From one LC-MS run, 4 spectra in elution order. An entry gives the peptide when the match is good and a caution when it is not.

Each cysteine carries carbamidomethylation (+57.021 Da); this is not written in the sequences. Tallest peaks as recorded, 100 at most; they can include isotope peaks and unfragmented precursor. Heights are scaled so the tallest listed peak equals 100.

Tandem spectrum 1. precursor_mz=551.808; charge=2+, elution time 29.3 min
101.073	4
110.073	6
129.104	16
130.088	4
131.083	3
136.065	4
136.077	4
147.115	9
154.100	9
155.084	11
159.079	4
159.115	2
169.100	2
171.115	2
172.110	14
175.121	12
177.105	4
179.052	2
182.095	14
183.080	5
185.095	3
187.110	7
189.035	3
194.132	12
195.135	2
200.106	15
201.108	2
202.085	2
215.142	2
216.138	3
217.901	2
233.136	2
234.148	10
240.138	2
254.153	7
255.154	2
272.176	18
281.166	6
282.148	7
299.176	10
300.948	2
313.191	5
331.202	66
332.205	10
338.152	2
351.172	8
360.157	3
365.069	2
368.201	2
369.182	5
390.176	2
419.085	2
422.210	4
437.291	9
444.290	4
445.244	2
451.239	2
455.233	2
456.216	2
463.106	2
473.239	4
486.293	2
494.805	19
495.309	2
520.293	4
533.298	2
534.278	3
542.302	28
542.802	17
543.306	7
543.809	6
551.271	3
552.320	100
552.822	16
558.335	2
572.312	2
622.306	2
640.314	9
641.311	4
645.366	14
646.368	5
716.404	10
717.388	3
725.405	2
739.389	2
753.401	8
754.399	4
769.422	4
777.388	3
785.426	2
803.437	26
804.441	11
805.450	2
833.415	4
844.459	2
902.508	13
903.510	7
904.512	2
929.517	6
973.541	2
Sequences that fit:
1. QAVSASNIPSK as its M+1 isotope, very high, 99%
Elemental formula: C46H80N14O17 | Theoretical neutral mass: 1100.5826 Da | Neutral mass: 1101.601 Da (M+1 peak)
Peak assignments:
101.07  a(1)
129.10  y(1)-H2O
130.09  y(1)-NH3
131.08  SA-CO internal
147.12  y(1)
159.08  SA internal
159.12  VS-CO internal
169.10  VS-H2O internal
171.12  AV internal
172.11  a(2)
182.10  b(2)-H2O
183.08  b(2)-NH3
185.10  PS internal
187.11  VS internal
200.11  b(2)
201.11  b(2) isotope
202.09  SN internal
216.14  y(2)-H2O
234.15  y(2)
281.17  b(3)-H2O
282.15  b(3)-NH3
299.18  b(3)
313.19  y(3)-H2O
331.20  y(3)
332.21  y(3) isotope
360.16  SASN internal
368.20  b(4)-H2O
369.18  b(4)-NH3
444.29  y(4)
542.30  p-H2O++
542.80  p-H2O++ isotope
543.31  p-H2O++ 2nd isotope
543.81  p-H2O++ 3rd isotope
558.34  y(5)
640.31  b(7)-H2O
641.31  b(7)-H2O isotope
645.37  y(6)
646.37  y(6) isotope
716.40  y(7)
753.40  b(8)-H2O
754.40  b(8)-H2O isotope
785.43  y(8)-H2O
803.44  y(8)
804.44  y(8) isotope
805.45  y(8) 2nd isotope
902.51  y(9)
903.51  y(9) isotope
904.51  y(9) 2nd isotope
973.54  y(10)

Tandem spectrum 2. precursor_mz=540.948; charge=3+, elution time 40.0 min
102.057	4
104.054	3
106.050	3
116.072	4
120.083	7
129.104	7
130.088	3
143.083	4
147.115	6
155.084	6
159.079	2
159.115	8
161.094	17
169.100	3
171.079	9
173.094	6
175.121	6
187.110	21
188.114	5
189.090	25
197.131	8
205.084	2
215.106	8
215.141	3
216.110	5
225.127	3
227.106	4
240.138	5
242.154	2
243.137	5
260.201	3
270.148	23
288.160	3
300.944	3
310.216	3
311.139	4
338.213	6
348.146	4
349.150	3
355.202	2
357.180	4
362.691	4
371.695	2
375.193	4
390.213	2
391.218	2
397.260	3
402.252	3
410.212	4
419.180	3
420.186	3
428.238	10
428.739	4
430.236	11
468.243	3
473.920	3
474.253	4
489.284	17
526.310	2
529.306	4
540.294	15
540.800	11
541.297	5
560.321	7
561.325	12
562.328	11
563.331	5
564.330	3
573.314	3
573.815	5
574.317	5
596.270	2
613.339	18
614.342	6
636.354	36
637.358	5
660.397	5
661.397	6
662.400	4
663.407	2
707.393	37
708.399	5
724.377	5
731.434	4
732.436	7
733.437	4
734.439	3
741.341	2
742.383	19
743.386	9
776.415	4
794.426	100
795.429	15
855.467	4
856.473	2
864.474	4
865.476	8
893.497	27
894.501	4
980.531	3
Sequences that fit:
1. EAPEKFFNQVGPEK as its M+1 isotope, moderate, 75%
Neutral mass: 1619.822 Da (M+1 peak)
Peak assignments:
102.06  a(1)
120.08  imm. F
129.10  y(1)-H2O
130.09  y(1)-NH3
147.12  y(1)
173.09  a(2)
187.11  y(3)++
270.15  a(3)
355.20  y(3)-H2O
430.24  y(4)
473.92  y(12)+++
474.25  y(12)+++ isotope
529.31  y(5)

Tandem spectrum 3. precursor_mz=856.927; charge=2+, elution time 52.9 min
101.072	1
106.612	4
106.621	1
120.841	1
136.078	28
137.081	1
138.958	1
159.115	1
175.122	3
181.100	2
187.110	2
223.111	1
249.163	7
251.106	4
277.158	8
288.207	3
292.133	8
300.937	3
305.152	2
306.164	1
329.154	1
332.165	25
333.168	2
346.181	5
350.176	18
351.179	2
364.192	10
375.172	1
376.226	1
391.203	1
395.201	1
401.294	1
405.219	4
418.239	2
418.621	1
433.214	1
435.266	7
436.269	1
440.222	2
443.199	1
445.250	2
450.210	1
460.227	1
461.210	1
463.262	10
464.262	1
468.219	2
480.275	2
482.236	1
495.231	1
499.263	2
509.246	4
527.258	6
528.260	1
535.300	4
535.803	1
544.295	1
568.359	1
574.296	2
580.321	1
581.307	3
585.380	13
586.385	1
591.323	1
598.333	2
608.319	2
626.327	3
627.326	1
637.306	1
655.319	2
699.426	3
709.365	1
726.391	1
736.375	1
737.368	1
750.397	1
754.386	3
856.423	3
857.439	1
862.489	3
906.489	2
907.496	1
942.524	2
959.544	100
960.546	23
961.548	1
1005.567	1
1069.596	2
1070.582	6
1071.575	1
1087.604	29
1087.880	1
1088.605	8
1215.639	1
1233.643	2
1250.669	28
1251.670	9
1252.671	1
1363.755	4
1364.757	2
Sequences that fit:
1. WFEDEVGVSNGAFVR as its M+1 isotope, very low, 35%
Neutral mass: 1711.839 Da (M+1 peak)
Peak assignments:
175.12  y(1)
306.16  a(2)
750.40  y(7)
906.49  y(9)
907.50  y(9) isotope
1005.57  y(10)

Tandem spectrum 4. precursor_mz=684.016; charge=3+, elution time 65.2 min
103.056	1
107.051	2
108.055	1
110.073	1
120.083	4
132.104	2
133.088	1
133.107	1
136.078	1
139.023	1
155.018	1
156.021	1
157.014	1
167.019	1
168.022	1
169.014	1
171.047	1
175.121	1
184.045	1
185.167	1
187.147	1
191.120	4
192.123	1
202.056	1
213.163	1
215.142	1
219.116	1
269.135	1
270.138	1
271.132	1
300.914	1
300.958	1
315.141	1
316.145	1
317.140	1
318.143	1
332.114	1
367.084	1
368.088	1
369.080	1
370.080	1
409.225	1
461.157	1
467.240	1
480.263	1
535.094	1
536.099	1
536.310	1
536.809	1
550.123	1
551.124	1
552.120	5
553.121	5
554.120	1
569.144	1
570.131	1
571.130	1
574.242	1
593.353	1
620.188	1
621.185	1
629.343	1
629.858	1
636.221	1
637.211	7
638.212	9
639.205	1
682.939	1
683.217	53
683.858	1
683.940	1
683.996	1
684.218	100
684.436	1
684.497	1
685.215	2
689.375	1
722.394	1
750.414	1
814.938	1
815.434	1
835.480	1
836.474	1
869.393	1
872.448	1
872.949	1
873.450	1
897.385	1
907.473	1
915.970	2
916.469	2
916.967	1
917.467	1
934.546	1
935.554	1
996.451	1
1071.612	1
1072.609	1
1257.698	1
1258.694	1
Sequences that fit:
1. AFSDEELWHVLELAYAR as its M+1 isotope, very high, 99%
Elemental formula: C95H137N23O28 | Theoretical neutral mass: 2048.0003 Da | Neutral mass: 2049.026 Da (M+1 peak)
Peak assignments:
110.07  imm. H
120.08  imm. F
136.08  imm. Y
175.12  y(1)
191.12  a(2)
192.12  a(2) isotope
219.12  b(2)
332.11  SDE internal
409.23  y(3)
461.16  SDEE internal
480.26  y(4)
536.31  y(9)++
536.81  y(9)++ isotope
593.35  y(5)
629.34  y(10)++
722.39  y(6)
750.41  y(12)++
814.94  y(13)++
815.43  y(13)++ isotope
835.48  y(7)
872.45  y(14)++
872.95  y(14)++ isotope
873.45  y(14)++ 2nd isotope
915.97  y(15)++
916.47  y(15)++ isotope
916.97  y(15)++ 2nd isotope
917.47  y(15)++ 3rd isotope
934.55  y(8)
935.55  y(8) isotope
1071.61  y(9)
1072.61  y(9) isotope
1257.70  y(10)
1258.69  y(10) isotope

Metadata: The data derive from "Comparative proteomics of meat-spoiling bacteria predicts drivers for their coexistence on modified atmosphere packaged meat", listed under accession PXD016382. Recorded for this sample: material: bacterial cells; medium: meat simulation medium; time: exponential growth phase. The proteins were cleaved with trypsin. The peptide ions were fragmented by HCD; the mass spectrometer was Q Exactive HF-X.